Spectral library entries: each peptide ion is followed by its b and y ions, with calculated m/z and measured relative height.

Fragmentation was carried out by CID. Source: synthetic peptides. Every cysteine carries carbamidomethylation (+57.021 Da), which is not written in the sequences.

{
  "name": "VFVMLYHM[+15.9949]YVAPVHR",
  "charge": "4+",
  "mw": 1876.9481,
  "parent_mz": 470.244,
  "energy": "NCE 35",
  "mzs": [170.1045, 175.1190, 206.1268, 247.1441, 254.6532, 281.1608, 290.1717, 312.1779, 330.1726, 339.7059, 346.2125, 375.8589, 411.2463, 421.2376, 430.2134, 445.7333, 494.7553, 508.2990, 511.5882, 519.2510, 544.6110, 579.3362, 590.3371, 593.6339, 600.7827, 644.8164, 650.3168, 678.4045, 685.8354, 701.3585, 734.3618, 753.4004, 766.8787, 783.8960, 816.4129, 841.4679, 852.4255, 890.4593, 988.5033, 1037.4948, 1125.5623, 1200.5580, 1467.7163],
  "intensities": [1, 1, 1, 13, 5, 1, 2, 1, 1, 1, 2, 1, 1, 1, 6, 1, 1, 8, 19, 1, 100, 4, 1, 14, 1, 2, 1, 1, 1, 13, 1, 1, 5, 1, 1, 1, 1, 1, 1, 1, 1, 1, 1],
  "label": ["y4^3", "y1", "y3^2", "b2", "y4^2", "y7^3", "y5^2", "y2", "y8^3", "y6^2", "b3", "y9^3", "y3", "y7^2", "y10^3", "b7^2", "y8^2", "y4", "y12^3", "b8^2", "y13^3", "y5", "b5", "y14^3", "b9^2", "y10^2", "b10^2", "y6", "b11^2", "y11^2", "b12^2", "b6", "y12^2", "b13^2", "y13^2", "y7", "b14^2", "b7", "y8", "b8", "y9", "b9", "b12"]
}

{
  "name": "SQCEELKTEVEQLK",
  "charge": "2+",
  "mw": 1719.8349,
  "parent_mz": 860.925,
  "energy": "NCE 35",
  "mzs": [260.1969, 376.1285, 388.2554, 438.2000, 505.1711, 517.2980, 544.3215, 553.2451, 602.7794, 616.3665, 634.2137, 667.3007, 673.3641, 731.3300, 745.4091, 747.2978, 753.3795, 787.8719, 817.4087, 846.4567, 875.3928, 974.5517, 976.4404, 1087.6357, 1105.4830, 1204.5514, 1216.6783, 1333.5940, 1345.7209, 1461.6526, 1505.7516, 1574.7367],
  "intensities": [7, 7, 9, 2, 5, 21, 3, 1, 2, 49, 10, 3, 3, 11, 21, 14, 49, 13, 13, 100, 7, 58, 11, 56, 20, 21, 27, 19, 15, 13, 18, 11],
  "label": ["y2", "b3", "y3", "b7^2", "b4", "y4", "y9^2", "b9^2", "b10^2", "y5", "b5", "b11^2", "y11^2", "b12^2", "y6", "b6", "y12^2", "b13^2", "y13^2", "y7", "b7", "y8", "b8", "y9", "b9", "b10", "y10", "b11", "y11", "b12", "y12", "b13"]
}

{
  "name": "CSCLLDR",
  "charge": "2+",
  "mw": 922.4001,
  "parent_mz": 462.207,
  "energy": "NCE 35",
  "mzs": [175.1190, 248.0699, 290.1459, 338.6760, 382.1920, 403.2299, 408.1006, 516.3140, 521.1847, 634.2687, 676.3447, 749.2957, 763.3767],
  "intensities": [16, 24, 48, 11, 2, 63, 38, 45, 14, 12, 100, 10, 16],
  "label": ["y1", "b2", "y2", "y5^2", "y6^2", "y3", "b3", "y4", "b4", "b5", "y5", "b6", "y6"]
}

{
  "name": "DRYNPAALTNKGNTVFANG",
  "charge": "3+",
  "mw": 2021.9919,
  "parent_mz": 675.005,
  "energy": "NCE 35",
  "mzs": [190.0822, 218.1030, 261.1194, 272.1353, 275.1244, 359.1694, 408.1878, 435.1987, 451.2299, 454.2352, 501.7538, 507.2562, 511.2567, 549.2416, 558.7753, 561.7805, 608.3038, 618.3226, 622.8228, 646.2944, 651.3335, 689.3597, 708.3549, 717.3315, 722.3468, 758.8788, 779.3682, 788.3686, 808.4130, 876.4392, 881.9472, 901.4526, 907.4632, 917.4658, 954.4897, 974.4872, 1002.5003, 1021.5061, 1116.5432, 1122.5538, 1235.6378, 1244.6382],
  "intensities": [1, 1, 4, 1, 1, 1, 16, 1, 6, 3, 4, 5, 1, 3, 5, 6, 8, 17, 11, 32, 7, 1, 12, 4, 2, 13, 3, 6, 100, 3, 33, 7, 1, 33, 1, 2, 4, 2, 2, 1, 1, 1],
  "label": ["y2", "b3^2", "y3", "b2", "b4^2", "b6^2", "y4", "b3", "b8^2", "y9^2", "b9^2", "y5", "y10^2", "b4", "b10^2", "y11^2", "y6", "y12^2", "b11^2", "b5", "b12^2", "y14^2", "b13^2", "b6", "y7", "b14^2", "y8", "b7", "b15^2", "y17^2", "b16^2", "b8", "y9", "b17^2", "y18^2", "b18^2", "b9", "y10", "b10", "y11", "y12", "b11"]
}

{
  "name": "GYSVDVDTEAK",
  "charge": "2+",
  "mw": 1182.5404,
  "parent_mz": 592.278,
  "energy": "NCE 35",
  "mzs": [218.1499, 221.0921, 282.1372, 308.1241, 347.1925, 389.1849, 407.1925, 438.7191, 448.2402, 482.2351, 522.2195, 563.2672, 621.2878, 662.3356, 736.3148, 777.3625, 837.3625, 876.4309, 963.4630, 966.4051, 1037.4421],
  "intensities": [4, 14, 1, 14, 3, 29, 7, 1, 8, 17, 9, 29, 9, 23, 4, 100, 2, 29, 63, 4, 4],
  "label": ["y2", "b2", "y5^2", "b3", "y3", "y7^2", "b4", "y8^2", "y4", "y9^2", "b5", "y5", "b6", "y6", "b7", "y7", "b8", "y8", "y9", "b9", "b10"]
}

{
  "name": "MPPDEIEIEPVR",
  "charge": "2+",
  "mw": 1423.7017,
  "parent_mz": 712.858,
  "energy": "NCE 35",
  "mzs": [229.1005, 274.1874, 326.1533, 371.2401, 428.2504, 441.1802, 492.7717, 500.2827, 550.2852, 570.2228, 598.8115, 613.3668, 647.3379, 683.3069, 742.4094, 812.3495, 855.4935, 925.4335, 984.5360, 1054.4762, 1099.5630, 1151.5289, 1196.6157, 1250.5973, 1293.6685],
  "intensities": [3, 1, 1, 9, 1, 2, 1, 11, 1, 6, 33, 10, 100, 8, 15, 5, 11, 9, 7, 8, 3, 1, 62, 2, 5],
  "label": ["b2", "y2", "b3", "y3", "y7^2", "b4", "y8^2", "y4", "y9^2", "b5", "y10^2", "y5", "y11^2", "b6", "y6", "b7", "y7", "b8", "y8", "b9", "y9", "b10", "y10", "b11", "y11"]
}

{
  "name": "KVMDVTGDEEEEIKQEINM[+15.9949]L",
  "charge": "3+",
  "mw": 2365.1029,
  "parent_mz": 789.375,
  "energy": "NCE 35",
  "mzs": [279.1373, 287.1569, 359.2112, 366.1915, 393.1802, 446.2339, 474.2381, 488.2262, 506.2643, 552.7475, 567.2972, 573.3065, 617.2688, 635.3069, 674.3542, 681.7901, 696.3398, 731.3756, 738.3322, 760.8611, 763.3655, 802.3796, 818.3746, 846.4026, 866.4089, 891.4604, 897.4091, 930.9302, 975.4452, 987.4722, 1004.4568, 1004.5445, 1044.4937, 1069.9771, 1104.4878, 1118.0114, 1119.5112, 1133.5870, 1233.5304, 1262.6296, 1362.5730, 1391.6722, 1475.6570, 1692.7633],
  "intensities": [5, 1, 2, 1, 14, 2, 3, 3, 7, 3, 3, 4, 4, 7, 12, 15, 5, 9, 19, 7, 14, 6, 4, 3, 10, 14, 6, 46, 3, 100, 10, 10, 45, 11, 1, 20, 18, 2, 3, 1, 3, 1, 3, 1],
  "label": ["y2", "b5^2", "b3", "b7^2", "y3", "y7^2", "b4", "b9^2", "y4", "b10^2", "y9^2", "b5", "b11^2", "y5", "b6", "b12^2", "y11^2", "b7", "b13^2", "y12^2", "y6", "b14^2", "y13^2", "b8", "b15^2", "y7", "y15^2", "b16^2", "b9", "b17^2", "y17^2", "y8", "b18^2", "y18^2", "b10", "b19^2", "y19^2", "y9", "b11", "y10", "b12", "y11", "b13", "y14"]
}